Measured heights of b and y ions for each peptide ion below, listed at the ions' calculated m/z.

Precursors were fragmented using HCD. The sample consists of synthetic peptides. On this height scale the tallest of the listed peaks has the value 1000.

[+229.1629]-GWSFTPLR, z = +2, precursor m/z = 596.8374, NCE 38
'175.119': 1000 <y1>
'287.192': 240 <b1>
'288.203': 30 <y2>
'385.256': 170 <y3>
'473.271': 130 <b2>
'486.303': 50 <y4>
'560.303': 270 <b3>
'633.372': 30 <y5>
'707.371': 270 <b4>
'720.404': 90 <y6>
'808.419': 330 <b5>
'905.472': 10 <b6>
'906.483': 50 <y7>
'1018.556': 70 <b7>

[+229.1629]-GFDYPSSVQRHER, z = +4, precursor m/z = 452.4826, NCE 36
'175.119': 360 <y1>
'287.192': 50 <b1>
'304.162': 30 <y2>
'363.194': 10 <y5^2>
'365.860': 50 <y9^3>
'412.728': 10 <y6^2>
'434.260': 130 <b2>
'441.220': 60 <y3>
'456.244': 100 <y7^2>
'499.760': 360 <y8^2>
'548.286': 500 <y9^2>
'549.287': 1000 <b3>
'712.350': 90 <b4>

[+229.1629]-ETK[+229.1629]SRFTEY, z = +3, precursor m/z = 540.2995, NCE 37
'182.081': 941 <y1>
'311.124': 59 <y2>
'359.213': 382 <b1>
'409.263': 1000 <b3^2>
'452.779': 500 <b4^2>
'460.260': 206 <b2>
'530.829': 176 <b5^2>
'580.319': 176 <y7^2>
'630.843': 882 <y8^2>
'719.409': 118 <b8^2>
'802.373': 147 <y6>

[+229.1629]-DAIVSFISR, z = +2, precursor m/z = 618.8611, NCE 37
'175.119': 660 <y1>
'262.151': 120 <y2>
'345.197': 550 <b1>
'375.235': 70 <y3>
'416.234': 530 <b2>
'522.303': 80 <y4>
'529.318': 790 <b3>
'609.336': 290 <y5>
'628.387': 670 <b4>
'708.404': 360 <y6>
'715.419': 1000 <b5>
'821.488': 270 <y7>
'862.487': 650 <b6>
'892.525': 990 <y8>
'975.571': 210 <b7>
'1062.603': 190 <b8>

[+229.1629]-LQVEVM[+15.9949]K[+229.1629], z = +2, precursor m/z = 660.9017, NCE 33
'343.254': 1000 <b1>
'376.276': 400 <y1>
'471.313': 600 <b2>
'570.381': 400 <b3>
'622.380': 200 <y3>
'699.424': 400 <b4>
'751.422': 200 <y4>
'798.492': 400 <b5>
'978.549': 200 <y6>

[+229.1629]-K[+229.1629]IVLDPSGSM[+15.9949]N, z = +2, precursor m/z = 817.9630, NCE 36
'133.061': 20 <y1>
'280.096': 60 <y2>
'367.128': 20 <y3>
'424.150': 10 <y4>
'514.349': 1000 <b5^2>
'562.876': 30 <b6^2>
'587.428': 130 <b1>
'606.392': 60 <b7^2>
'608.234': 90 <y6>
'634.903': 80 <b8^2>
'678.419': 130 <b9^2>
'700.512': 120 <b2>
'751.936': 10 <b10^2>
'799.581': 150 <b3>
'912.665': 110 <b4>
'1027.692': 540 <b5>
'1211.776': 30 <b7>
'1268.798': 30 <b8>
'1355.830': 20 <b9>

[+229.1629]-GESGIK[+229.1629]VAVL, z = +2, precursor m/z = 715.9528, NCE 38
'231.170': 30 <y2>
'287.192': 40 <b1>
'416.234': 130 <b2>
'503.266': 60 <b3>
'515.818': 450 <b6^2>
'560.288': 80 <b4>
'565.353': 500 <b7^2>
'600.871': 1000 <b8^2>
'650.405': 450 <b9^2>
'673.372': 110 <b5>
'758.534': 70 <y5>
'928.639': 20 <y7>
'1015.671': 50 <y8>
'1030.630': 10 <b6>
'1144.714': 40 <y9>

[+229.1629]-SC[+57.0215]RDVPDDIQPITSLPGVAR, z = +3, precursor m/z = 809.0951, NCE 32
'175.119': 71 <y1>
'374.684': 250 <b4^2>
'424.218': 71 <b5^2>
'499.299': 179 <y5>
'505.803': 107 <y10^2>
'530.258': 357 <b7^2>
'587.772': 1000 <b8^2>
'612.383': 36 <y6>
'644.314': 179 <b9^2>
'708.343': 857 <b10^2>
'748.361': 36 <b4>
'756.869': 71 <b11^2>
'800.462': 286 <y8>
'813.411': 107 <b12^2>
'863.935': 36 <b13^2>
'907.451': 36 <b14^2>
'913.547': 71 <y9>
'963.993': 36 <b15^2>
'1010.599': 536 <y10>
'1138.658': 36 <y11>
'1174.536': 71 <b8>
'1251.742': 107 <y12>
'1415.679': 36 <b10>

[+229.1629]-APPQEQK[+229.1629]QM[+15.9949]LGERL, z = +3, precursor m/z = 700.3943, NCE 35
'132.102': 10 <y1>
'288.203': 150 <y2>
'301.207': 1000 <b1>
'398.260': 90 <b2>
'417.246': 10 <y3>
'474.267': 70 <y4>
'587.351': 50 <y5>
'610.355': 10 <y8^2>
'619.369': 130 <b7^2>
'623.371': 50 <b4>
'674.384': 50 <y9^2>
'683.398': 90 <b8^2>
'734.387': 10 <y6>
'752.414': 50 <b5>
'756.916': 30 <b9^2>
'802.935': 20 <y11^2>
'813.458': 10 <b10^2>
'851.461': 30 <y12^2>
'862.445': 10 <y7>
'899.988': 120 <y13^2>
'906.490': 20 <b12^2>

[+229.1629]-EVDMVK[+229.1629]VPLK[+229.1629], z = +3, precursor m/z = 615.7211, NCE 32
'293.710': 20 <y3^2>
'359.213': 150 <b1>
'376.276': 210 <y1>
'458.281': 70 <b2>
'489.360': 30 <y2>
'521.873': 160 <y5^2>
'571.407': 70 <y6^2>
'573.308': 530 <b3>
'580.841': 670 <b6^2>
'586.413': 1000 <y3>
'630.375': 960 <b7^2>
'636.928': 830 <y7^2>
'678.902': 20 <b8^2>
'685.481': 210 <y4>
'694.441': 130 <y8^2>
'704.349': 80 <b4>
'735.444': 110 <b9^2>
'743.975': 230 <y9^2>
'803.417': 90 <b5>
'1042.739': 30 <y5>
'1160.675': 20 <b6>
'1259.743': 40 <b7>

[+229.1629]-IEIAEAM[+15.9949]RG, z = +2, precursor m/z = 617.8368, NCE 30
'232.140': 110 <y2>
'343.254': 430 <b1>
'450.213': 460 <y4>
'472.297': 580 <b2>
'580.321': 260 <b8^2>
'585.381': 400 <b3>
'650.293': 120 <y6>
'656.418': 360 <b4>
'785.461': 1000 <b5>
'856.498': 370 <b6>
'892.419': 390 <y8>